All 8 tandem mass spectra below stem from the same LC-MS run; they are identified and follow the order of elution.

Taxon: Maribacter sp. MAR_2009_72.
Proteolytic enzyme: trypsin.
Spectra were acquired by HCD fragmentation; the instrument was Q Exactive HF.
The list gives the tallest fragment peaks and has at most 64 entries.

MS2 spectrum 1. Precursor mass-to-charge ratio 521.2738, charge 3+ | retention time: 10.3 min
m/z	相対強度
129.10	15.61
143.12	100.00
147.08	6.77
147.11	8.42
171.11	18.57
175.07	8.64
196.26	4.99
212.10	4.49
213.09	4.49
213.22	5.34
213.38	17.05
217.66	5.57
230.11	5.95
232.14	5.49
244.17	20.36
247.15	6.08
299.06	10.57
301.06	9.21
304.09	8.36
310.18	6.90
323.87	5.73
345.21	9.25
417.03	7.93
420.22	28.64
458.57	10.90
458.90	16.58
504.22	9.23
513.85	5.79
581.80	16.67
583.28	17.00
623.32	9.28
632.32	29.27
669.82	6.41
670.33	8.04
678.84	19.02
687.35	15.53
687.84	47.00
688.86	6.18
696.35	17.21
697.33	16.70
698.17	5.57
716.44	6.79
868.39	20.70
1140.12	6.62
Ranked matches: {"GIQTSTEEKKDTPK": 0.99}
Elemental formula: C65H112N18O26; Precursor mass error: +0.0 ppm; Matched intensity: 52%; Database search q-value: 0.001; Stretches of unproven order: G1-I2, S5-D11
Assigned peaks: 147.11 y1, 244.17 y2, 345.21 y3, 581.80 y10²⁺, 632.32 y11²⁺, 696.35 y12²⁺, 171.11 b2, 129.10 y1-H2O, 623.32 y11-H2O²⁺, 687.35 y12-H2O²⁺, 687.84 y12-NH3²⁺, 143.12 a2, 212.10 internal QT-H2O, 230.11 internal QT
Likely co-fragmented peptide: SSGNNYSTGR, charge 2, m/z 521.73; its peaks: 175.07 b2, 232.14 y2, 420.22 y4, 583.28 y5, 697.33 y6, 868.39 y8

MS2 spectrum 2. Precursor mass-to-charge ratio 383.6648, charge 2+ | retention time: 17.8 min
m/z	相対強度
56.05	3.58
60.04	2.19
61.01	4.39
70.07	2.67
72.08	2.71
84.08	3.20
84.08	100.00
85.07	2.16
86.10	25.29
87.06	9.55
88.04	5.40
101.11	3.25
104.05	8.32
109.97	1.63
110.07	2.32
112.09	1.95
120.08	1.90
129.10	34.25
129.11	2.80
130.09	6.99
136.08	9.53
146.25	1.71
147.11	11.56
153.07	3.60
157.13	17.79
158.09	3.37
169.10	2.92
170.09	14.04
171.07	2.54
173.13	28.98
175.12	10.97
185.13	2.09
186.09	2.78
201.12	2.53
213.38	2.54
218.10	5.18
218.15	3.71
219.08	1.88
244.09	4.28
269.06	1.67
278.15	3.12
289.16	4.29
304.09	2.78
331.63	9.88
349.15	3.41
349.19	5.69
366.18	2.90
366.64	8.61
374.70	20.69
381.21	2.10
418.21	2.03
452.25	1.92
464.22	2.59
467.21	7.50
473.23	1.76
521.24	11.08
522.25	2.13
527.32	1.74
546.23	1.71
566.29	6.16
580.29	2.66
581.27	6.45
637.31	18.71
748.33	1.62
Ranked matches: {"NMGDAMK": 0.90}
Elemental formula: C29H51N9O11S2; Precursor mass error: +0.1 ppm; Matched intensity: 42%; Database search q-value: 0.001; Stretches of unproven order: N1-M2
Assigned peaks: 147.11 y1, 278.15 y2, 349.19 y3, 464.22 y4, 521.24 y5, 129.10 y1-H2O, 130.09 y1-NH3, 87.06 a1, 218.10 a2, 84.08 imm(K-NH3), 88.04 imm(D), 101.11 imm(K), 104.05 imm(M)

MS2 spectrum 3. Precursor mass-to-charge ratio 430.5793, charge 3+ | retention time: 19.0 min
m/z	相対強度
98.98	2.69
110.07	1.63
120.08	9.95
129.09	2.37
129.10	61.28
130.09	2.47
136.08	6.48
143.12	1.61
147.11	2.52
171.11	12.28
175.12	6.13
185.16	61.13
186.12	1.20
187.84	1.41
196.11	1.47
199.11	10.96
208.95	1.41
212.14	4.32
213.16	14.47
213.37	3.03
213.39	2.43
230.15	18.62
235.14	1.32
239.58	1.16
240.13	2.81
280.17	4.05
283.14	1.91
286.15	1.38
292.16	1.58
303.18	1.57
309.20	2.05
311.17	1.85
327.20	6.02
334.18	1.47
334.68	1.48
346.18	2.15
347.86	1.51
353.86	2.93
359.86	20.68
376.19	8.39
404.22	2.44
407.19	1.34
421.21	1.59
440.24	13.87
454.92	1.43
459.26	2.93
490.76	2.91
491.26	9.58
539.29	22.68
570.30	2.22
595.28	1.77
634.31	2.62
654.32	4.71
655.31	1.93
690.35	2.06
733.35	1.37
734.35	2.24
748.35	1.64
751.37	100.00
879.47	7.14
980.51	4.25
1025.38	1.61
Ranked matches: {"IVPTKPYSTQR": 0.99}
Elemental formula: C58H96N16O17; Precursor mass error: +1.7 ppm; Matched intensity: 71%; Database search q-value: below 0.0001; Stretches of unproven order: I1-V2
Assigned peaks: 175.12 y1, 303.18 y2, 404.22 y3, 491.26 y4, 654.32 y5, 751.37 y6, 376.19 y6²⁺, 879.47 y7, 440.24 y7²⁺, 980.51 y8, 490.76 y8²⁺, 539.29 y9²⁺, 359.86 y9³⁺, 213.16 b2, 286.15 y2-NH3, 733.35 y6-H2O, 734.35 y6-NH3, 185.16 a2, 171.11 internal PT-CO, 199.11 internal PT, 212.14 internal TK-H2O, 230.15 internal TK, 327.20 internal PTK, 136.08 imm(Y)

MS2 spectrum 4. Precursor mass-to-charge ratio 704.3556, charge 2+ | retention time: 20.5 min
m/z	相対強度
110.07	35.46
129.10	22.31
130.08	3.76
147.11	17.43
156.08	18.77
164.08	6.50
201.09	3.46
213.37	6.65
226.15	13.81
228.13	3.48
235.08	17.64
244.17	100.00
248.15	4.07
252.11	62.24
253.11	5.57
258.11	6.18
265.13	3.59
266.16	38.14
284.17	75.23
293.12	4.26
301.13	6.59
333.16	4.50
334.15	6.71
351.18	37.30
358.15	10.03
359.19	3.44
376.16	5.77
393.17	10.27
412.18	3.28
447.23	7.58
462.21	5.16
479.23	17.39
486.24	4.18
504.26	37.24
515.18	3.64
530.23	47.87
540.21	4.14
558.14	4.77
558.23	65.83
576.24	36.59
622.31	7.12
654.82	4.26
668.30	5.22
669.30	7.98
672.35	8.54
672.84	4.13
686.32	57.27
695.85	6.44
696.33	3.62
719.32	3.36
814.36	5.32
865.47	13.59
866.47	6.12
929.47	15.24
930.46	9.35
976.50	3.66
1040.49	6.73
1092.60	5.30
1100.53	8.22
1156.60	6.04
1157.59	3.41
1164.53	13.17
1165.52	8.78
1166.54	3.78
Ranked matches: {"NHVQPIGM[+15.9949]GVDPK": 0.99}
Elemental formula: C60H98N18O19S; Precursor mass error: -0.7 ppm; Matched intensity: 42%; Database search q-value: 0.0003; Stretches of unproven order: N1-H2, P5-D11
Assigned peaks: 147.11 y1, 244.17 y2, 929.47 y9, 1156.60 y11, 252.11 b2, 351.18 b3, 479.23 b4, 1164.53 b11, 129.10 y1-H2O, 130.08 y1-NH3, 226.15 y2-H2O, 865.47 y9-CH4SO, 1092.60 y11-CH4SO, 235.08 b2-NH3, 333.16 b3-H2O, 334.15 b3-NH3, 462.21 b4-NH3, 672.35 precursor-CH4SO²⁺, 695.85 precursor-NH3²⁺, 110.07 imm(H)

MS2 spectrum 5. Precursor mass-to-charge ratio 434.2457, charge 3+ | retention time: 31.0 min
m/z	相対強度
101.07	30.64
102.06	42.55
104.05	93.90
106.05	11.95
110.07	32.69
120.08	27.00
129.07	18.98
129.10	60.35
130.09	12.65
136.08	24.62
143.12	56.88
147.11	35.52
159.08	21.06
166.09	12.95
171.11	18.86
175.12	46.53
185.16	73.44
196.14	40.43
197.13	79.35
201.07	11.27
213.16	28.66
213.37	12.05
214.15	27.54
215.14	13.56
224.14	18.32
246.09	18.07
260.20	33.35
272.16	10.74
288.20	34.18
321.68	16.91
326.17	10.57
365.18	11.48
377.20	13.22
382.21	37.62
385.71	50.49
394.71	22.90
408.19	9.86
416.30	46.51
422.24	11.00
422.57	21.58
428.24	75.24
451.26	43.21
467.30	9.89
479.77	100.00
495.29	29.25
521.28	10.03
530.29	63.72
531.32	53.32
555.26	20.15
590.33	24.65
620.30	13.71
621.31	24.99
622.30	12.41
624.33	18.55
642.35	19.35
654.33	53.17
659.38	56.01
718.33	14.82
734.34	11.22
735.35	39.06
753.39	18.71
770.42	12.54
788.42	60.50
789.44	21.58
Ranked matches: {"QLTGLEQDKLR": 0.99}
Elemental formula: C55H97N17O19; Precursor mass error: +0.5 ppm; Matched intensity: 55%; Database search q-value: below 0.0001; Stretches of unproven order: Q1-L2
Assigned peaks: 175.12 y1, 288.20 y2, 416.30 y3, 531.32 y4, 659.38 y5, 788.42 y6, 394.71 y6²⁺, 451.26 y7²⁺, 479.77 y8²⁺, 530.29 y9²⁺, 321.68 y5-NH3²⁺, 385.71 y6-H2O²⁺, 521.28 y9-H2O²⁺, 224.14 b2-H2O, 326.17 b3-NH3, 382.21 b4-H2O, 495.29 b5-H2O, 624.33 b6-H2O, 101.07 a1, 214.15 a2, 428.24 precursor-H2O³⁺, 143.12 internal GL-CO, 159.08 internal TG, 171.11 internal GL, 197.13 internal LT-H2O, 215.14 internal LT, 272.16 internal LTG, 102.06 imm(E)
Likely co-fragmented peptide: IVVFM[+15.9949]NK, charge 2, m/z 433.74; its peaks: 147.11 y1, 213.16 b2, 408.19 y3, 555.26 y4, 654.33 y5, 753.39 y6

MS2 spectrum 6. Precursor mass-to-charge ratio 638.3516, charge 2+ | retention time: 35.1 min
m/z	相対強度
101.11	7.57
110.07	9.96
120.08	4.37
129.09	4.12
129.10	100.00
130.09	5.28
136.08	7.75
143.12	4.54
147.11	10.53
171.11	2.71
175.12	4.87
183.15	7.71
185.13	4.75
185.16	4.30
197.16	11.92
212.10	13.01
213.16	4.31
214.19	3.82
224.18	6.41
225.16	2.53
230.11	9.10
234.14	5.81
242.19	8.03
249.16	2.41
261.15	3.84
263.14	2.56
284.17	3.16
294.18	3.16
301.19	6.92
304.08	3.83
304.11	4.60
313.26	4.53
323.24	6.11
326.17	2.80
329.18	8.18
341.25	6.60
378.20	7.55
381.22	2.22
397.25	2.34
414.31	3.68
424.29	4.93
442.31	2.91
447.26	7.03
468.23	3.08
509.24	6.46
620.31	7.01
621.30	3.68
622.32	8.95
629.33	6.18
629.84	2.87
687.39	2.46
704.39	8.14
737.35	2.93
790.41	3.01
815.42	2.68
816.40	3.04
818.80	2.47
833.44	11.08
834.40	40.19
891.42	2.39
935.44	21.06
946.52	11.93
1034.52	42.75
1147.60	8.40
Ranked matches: {"KIVTPDIMGSSK": 0.99}
Elemental formula: C55H98N14O18S; Precursor mass error: -1.4 ppm; Matched intensity: 63%; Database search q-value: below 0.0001; Protein: 3-isopropylmalate dehydrogenase (leuB, A0A223V9F1); Protein positions: 325-336; Stretches of unproven order: G9-S10
Assigned peaks: 147.11 y1, 234.14 y2, 378.20 y4, 509.24 y5, 622.32 y6, 737.35 y7, 834.40 y8, 935.44 y9, 468.23 y9²⁺, 1034.52 y10, 1147.60 y11, 242.19 b2, 341.25 b3, 442.31 b4, 129.10 y1-H2O, 130.09 y1-NH3, 816.40 y8-H2O, 224.18 b2-H2O, 225.16 b2-NH3, 323.24 b3-H2O, 424.29 b4-H2O, 101.11 a1, 214.19 a2, 313.26 a3, 414.31 a4, 629.84 precursor-NH3²⁺, 185.16 internal IV-CO, 213.16 internal IV, 326.17 internal PDI

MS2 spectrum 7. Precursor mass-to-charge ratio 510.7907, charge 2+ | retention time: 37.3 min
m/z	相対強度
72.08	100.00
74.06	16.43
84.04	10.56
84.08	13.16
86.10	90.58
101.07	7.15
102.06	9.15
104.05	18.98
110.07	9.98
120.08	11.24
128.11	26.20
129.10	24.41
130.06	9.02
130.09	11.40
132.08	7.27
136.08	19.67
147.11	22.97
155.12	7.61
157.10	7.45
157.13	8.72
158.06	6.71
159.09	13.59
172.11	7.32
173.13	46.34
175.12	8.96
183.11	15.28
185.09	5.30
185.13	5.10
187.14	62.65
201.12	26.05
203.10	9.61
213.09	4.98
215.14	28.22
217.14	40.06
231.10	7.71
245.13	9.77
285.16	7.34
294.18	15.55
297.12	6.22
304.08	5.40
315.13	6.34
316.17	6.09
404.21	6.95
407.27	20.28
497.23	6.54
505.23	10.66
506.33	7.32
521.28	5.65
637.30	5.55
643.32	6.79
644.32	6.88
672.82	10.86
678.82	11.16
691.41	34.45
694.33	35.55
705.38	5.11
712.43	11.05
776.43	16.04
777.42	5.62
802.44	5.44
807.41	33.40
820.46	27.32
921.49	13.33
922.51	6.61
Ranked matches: {"VTEGQVLFK": 0.99}
Elemental formula: C47H77N11O14; Precursor mass error: +1.7 ppm; Matched intensity: 53%; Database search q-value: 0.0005; Stretches of unproven order: G4-Q5
Assigned peaks: 147.11 y1, 294.18 y2, 407.27 y3, 506.33 y4, 691.41 y6, 820.46 y7, 921.49 y8, 201.12 b2, 129.10 y1-H2O, 130.09 y1-NH3, 802.44 y7-H2O, 183.11 b2-H2O, 173.13 a2, 203.10 internal TE-CO, 213.09 internal TE-H2O, 231.10 internal TE, 285.16 internal GQV, 297.12 internal EGQ-H2O, 315.13 internal EGQ, 72.08 imm(V), 74.06 imm(T), 84.04 imm(E-H2O), 84.08 imm(K-NH3), 86.10 imm(L/I), 101.07 imm(Q), 102.06 imm(E), 120.08 imm(F)

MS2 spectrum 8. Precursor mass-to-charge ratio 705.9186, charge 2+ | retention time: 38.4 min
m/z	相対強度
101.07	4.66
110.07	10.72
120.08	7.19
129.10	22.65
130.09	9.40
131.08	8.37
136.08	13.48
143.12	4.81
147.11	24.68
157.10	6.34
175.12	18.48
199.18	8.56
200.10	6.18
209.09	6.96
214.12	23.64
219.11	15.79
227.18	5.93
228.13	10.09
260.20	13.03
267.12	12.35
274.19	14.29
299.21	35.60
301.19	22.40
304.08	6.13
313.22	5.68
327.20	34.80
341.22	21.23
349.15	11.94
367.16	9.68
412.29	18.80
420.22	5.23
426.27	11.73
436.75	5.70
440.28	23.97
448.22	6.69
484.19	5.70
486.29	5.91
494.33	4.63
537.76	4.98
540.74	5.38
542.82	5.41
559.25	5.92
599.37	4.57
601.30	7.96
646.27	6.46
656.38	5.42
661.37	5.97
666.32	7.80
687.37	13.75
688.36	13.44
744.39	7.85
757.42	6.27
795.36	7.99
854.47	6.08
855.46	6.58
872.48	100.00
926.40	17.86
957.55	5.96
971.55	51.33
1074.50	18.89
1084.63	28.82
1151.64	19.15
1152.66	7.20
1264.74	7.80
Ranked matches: {"VGGLIVPTREEIK": 0.99}
Elemental formula: C63H111N17O19; Precursor mass error: -1.1 ppm; Matched intensity: 58%; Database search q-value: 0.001; Protein: Ribosomal RNA small subunit methyltransferase H (rsmH, A0ABY0U0Y0); Protein positions: 269-281; Stretches of unproven order: P7-E11
Assigned peaks: 147.11 y1, 260.20 y2, 872.48 y7, 436.75 y7²⁺, 971.55 y8, 1084.63 y9, 542.82 y9²⁺, 599.37 y10²⁺, 656.38 y12²⁺, 157.10 b2, 214.12 b3, 327.20 b4, 440.28 b5, 1151.64 b11, 130.09 y1-NH3, 757.42 y6-H2O, 854.47 y7-H2O, 855.46 y7-NH3, 129.10 a2, 299.21 a4, 412.29 a5, 199.18 internal LI-CO, 227.18 internal LI, 228.13 internal GGL, 341.22 internal GGLI